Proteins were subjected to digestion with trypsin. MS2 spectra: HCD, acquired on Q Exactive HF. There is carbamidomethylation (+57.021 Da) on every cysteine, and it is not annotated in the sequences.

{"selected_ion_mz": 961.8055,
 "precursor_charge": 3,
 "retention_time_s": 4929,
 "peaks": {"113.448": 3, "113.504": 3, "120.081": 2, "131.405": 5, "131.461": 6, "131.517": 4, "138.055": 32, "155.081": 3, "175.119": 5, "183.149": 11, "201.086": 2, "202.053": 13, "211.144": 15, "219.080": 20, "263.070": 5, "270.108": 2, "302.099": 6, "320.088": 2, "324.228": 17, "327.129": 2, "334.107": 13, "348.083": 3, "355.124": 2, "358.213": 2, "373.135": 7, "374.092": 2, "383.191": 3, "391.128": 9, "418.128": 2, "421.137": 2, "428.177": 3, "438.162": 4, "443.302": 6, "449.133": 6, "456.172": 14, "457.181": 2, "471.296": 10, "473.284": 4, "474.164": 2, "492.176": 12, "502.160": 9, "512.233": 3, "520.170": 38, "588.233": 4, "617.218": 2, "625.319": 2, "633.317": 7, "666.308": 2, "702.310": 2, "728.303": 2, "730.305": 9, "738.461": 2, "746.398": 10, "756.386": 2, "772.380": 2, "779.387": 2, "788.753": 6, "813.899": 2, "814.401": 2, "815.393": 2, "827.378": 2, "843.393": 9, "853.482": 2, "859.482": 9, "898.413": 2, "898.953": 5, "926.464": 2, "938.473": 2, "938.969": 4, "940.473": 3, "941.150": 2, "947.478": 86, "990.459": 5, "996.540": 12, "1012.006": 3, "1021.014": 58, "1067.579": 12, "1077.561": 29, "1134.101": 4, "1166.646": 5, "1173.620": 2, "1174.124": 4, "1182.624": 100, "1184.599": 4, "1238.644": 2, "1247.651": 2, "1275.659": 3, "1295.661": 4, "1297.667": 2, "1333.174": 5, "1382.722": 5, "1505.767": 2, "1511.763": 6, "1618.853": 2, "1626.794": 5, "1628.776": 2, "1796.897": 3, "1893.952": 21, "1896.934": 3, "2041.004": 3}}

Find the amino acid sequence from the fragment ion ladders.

From precursor m/z 961.8055 and charge 3+, the neutral mass comes to 2882.395 Da.

y ladder (C-terminus first), start = water + proton (19.018):
y1 175.119: +156.101 = R
y 473.284: +298.165 = a gap, not read here
y 633.317: +160.033 = C(+57.02)
y 746.398: +113.081 = L/I
y 859.482: +113.084 = L/I
y 996.540: +137.058 = H
y 1067.579: +71.039 = A
y 1166.646: +99.067 = V
y 1382.722: +216.076 = a gap (could be D + T, or E + S, in either order)
y 1511.763: +129.041 = E
y 1626.794: +115.031 = D
y 1796.897: +170.103 = a gap (could be A + V, or G + L/I, in either order)
y 1893.952: +97.055 = P
y 2041.004: +147.052 = F
Gap from the last y ion to MH+: 842.40 = a gap, not read here

b ladder from the N-terminus, baseline proton = 1.007:
b2 219.080: +218.073 = a gap (could be A + M(+15.99), or M + S, in either order)
b3 334.107: +115.027 = D
b4 391.128: +57.021 = G
b5 520.170: +129.042 = E
b6 617.218: +97.048 = P
b7 730.305: +113.087 = L/I
b8 843.393: +113.088 = L/I
b9 990.459: +147.066 = F

Together the steps give {218.073}DGEPLLFP{170.103}DE{216.076}VAHLLC{298.165}R, with each open stretch written as its mass. L stands for leucine or isoleucine, which have the same mass.

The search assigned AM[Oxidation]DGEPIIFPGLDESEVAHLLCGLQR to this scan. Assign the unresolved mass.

218.073 = AM[Oxidation] (calculated 218.073)
170.103 = GL (calculated 170.106)
216.076 = SE (calculated 216.075)
298.165 = GLQ (calculated 298.164)
Total: 2882.394 Da calculated, 2882.395 Da from the precursor.

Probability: 99%
Fragment ions:
175.119: y1+
473.284: y4+
633.317: y5+
746.398: y6+
859.482: y7+
996.540: y8+
1067.579: y9+
1166.646: y10+
1382.722: y12+
1511.763: y13+
756.386: y13++
1626.794: y14+
813.899: y14++
1796.897: y16+
898.953: y16++
1893.952: y17+
947.478: y17++
2041.004: y18+
1021.014: y18++
1077.561: y19++
1134.101: y20++
1182.624: y21++
1275.659: y23++
1333.174: y24++
219.080: b2+
334.107: b3+
391.128: b4+
520.170: b5+
617.218: b6+
730.305: b7+
843.393: b8+
990.459: b9+
938.473: y17-H2O++
938.969: y17-NH3++
1012.006: y18-H2O++
1173.620: y21-H2O++
155.081: b2-CH4SO+
270.108: b3-CH4SO+
327.129: b4-CH4SO+
456.172: b5-CH4SO+
502.160: b5-H2O+
666.308: b7-CH4SO+
926.464: b9-CH4SO+
492.176: a5+
702.310: a7+
815.393: a8+
940.473: prec-CH4SO+++
183.149: internal-PI-CO
211.144: internal-PI
263.070: internal-M[Oxidation]D
302.099: internal-DGE
320.088: internal-M[Oxidation]DG
324.228: internal-PII
358.213: internal-IFP
383.191: internal-PGLD
449.133: internal-M[Oxidation]DGE
471.296: internal-PIIF
512.233: internal-PGLDE
120.081: F immonium
814.401: y14++ iso1
1174.124: y21-H2O++ iso1